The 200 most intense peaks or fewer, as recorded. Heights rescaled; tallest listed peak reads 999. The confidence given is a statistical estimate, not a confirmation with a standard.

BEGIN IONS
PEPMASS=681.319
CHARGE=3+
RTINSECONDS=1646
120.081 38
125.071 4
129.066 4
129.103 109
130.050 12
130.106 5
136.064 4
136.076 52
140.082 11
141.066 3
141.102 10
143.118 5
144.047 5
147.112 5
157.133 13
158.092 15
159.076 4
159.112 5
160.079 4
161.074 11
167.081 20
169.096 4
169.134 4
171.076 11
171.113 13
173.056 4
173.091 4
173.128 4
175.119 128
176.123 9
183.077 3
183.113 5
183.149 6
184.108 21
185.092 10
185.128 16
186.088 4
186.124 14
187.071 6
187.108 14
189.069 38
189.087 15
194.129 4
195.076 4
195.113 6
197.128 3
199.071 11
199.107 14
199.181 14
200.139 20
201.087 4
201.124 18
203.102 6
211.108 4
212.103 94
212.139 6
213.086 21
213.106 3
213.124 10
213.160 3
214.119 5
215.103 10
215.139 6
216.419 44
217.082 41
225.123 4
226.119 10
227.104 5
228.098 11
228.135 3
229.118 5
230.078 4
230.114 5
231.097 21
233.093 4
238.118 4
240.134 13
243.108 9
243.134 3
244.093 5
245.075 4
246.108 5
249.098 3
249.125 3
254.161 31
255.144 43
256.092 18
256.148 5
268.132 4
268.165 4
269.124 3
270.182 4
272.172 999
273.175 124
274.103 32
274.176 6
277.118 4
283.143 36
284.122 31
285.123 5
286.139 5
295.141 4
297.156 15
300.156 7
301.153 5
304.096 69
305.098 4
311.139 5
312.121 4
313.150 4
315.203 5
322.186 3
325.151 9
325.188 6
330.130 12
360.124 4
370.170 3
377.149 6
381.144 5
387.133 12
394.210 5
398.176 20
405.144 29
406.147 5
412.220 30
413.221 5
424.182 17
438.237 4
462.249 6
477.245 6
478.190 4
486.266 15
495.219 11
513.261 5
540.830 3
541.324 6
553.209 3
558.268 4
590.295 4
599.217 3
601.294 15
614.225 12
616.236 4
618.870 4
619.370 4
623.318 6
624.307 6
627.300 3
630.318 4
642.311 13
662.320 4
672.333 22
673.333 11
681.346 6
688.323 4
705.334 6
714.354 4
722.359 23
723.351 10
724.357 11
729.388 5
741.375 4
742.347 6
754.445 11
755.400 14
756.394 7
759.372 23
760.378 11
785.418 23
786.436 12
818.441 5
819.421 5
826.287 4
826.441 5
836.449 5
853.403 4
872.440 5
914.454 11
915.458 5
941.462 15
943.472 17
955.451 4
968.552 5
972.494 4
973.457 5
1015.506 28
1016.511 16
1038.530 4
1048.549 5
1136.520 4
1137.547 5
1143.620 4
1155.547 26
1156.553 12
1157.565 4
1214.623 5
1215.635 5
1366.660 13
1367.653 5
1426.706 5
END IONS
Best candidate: MGDTPNPDAKTELADVDPR, 99%
PTMs: none
Monoisotopic mass: 2040.9422 Da
Share of listed intensity explained: 67%
Cleavages seen: 12 of 18
Precursor neutral mass: 2040.935 Da
Order not shown by the fragments: M1-G2, P5-N6, P7-K10, V16-D17
Ion assignments: 175.119 [y1], 272.172 [y2], 486.266 [y4], 601.294 [y5], 301.153 [y5++], 672.333 [y6], 785.418 [y7], 914.454 [y8], 1015.506 [y9], 1426.706 [y13], 189.069 [b2], 304.096 [b3], 405.144 [b4], 616.236 [b6], 158.092 [y1-NH3], 254.161 [y2-H2O], 255.144 [y2-NH3], 370.170 [y3-NH3], 387.133 [b4-H2O], 599.217 [b6-NH3], 161.074 [a2], 377.149 [a4], 157.133 [LA-CO internal], 159.076 [DA-CO internal], 171.113 [TP-CO internal], 173.056 [GD internal], 184.108 [PN-CO internal], 185.092 [PD-CO internal], 185.128 [LA internal], 187.071 [DA internal], 187.108 [DV-CO internal], 189.087 [DT-CO internal], 199.071 [DT-H2O internal], 199.107 [TP internal], 200.139 [AK internal], 203.102 [TE-CO internal], 212.103 [PN internal], 213.086 [PD internal], 215.103 [DV internal], 215.139 [EL-CO internal], 217.082 [DT internal], 225.123 [EL-H2O internal], 231.097 [TE internal], 243.134 [EL internal], 256.092 [GDT-H2O internal], 274.103 [GDT internal], 284.122 [PDA internal], 286.139 [ADV internal], 295.141 [TPN-H2O internal], 300.156 [LAD internal], 313.150 [TPN internal], 330.130 [DVD internal], 412.220 [PDAK internal], 424.182 [PNPD internal], 495.219 [PNPDA internal], 623.318 [PNPDAK internal], 642.311 [PDAKTE internal], 176.123 [y1 isotope], 213.106 [PN internal isotope], 256.148 [y2-NH3 isotope], 273.175 [y2 isotope], 274.176 [y2 2nd isotope], 285.123 [PDA internal isotope], 305.098 [b3 isotope], 406.147 [b4 isotope], 413.221 [PDAK internal isotope], 673.333 [y6 isotope], 915.458 [y8 isotope], 1016.511 [y9 isotope]

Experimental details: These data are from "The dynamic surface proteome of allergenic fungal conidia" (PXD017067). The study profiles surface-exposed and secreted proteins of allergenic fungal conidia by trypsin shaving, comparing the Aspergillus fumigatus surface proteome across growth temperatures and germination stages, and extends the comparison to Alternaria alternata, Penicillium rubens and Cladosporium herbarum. Sample details: organism: Alternaria alternata; material: resting conidia. The sample was digested using trypsin. The data come from Q Exactive.